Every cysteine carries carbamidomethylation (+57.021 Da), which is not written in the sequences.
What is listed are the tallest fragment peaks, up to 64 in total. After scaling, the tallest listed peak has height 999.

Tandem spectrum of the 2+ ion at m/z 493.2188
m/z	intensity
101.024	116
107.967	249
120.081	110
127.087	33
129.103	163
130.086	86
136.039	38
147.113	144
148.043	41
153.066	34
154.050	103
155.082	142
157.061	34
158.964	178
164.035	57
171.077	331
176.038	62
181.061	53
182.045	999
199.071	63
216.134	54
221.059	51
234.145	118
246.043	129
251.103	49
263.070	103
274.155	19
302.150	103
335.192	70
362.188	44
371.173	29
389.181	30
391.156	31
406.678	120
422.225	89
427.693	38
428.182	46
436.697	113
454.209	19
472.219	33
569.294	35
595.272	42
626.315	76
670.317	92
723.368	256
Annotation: 147.11 y1 +K; 234.15 y2 +S; 335.19 y3 +T; 422.23 y4 +S; 569.29 y5 +F; 626.32 y6 +G; 723.37 y7 +P; 362.19 y7++; 263.07 b2 +DM(ox); 129.10 y1-H2O; 130.09 y1-NH3; 216.13 y2-H2O; 199.07 b2-CH4SO; 302.15 internal PGF; 389.18 internal PGFS; 120.08 imm F
Sequence: DM(ox)PGFSTSK (secure, 99%)
PTMs: oxidation on M2 | Molecular formula: C41H64N10O16S | Mass error: +0.8 ppm | Backbone bonds with an ion: 7 of 8 | Stretches of unproven order: D1-M2

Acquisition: Biological source: Rattus norvegicus. The sample: method: nanoLC-MS/MS, data-dependent acquisition, label-free. Peptides were produced with trypsin as the protease.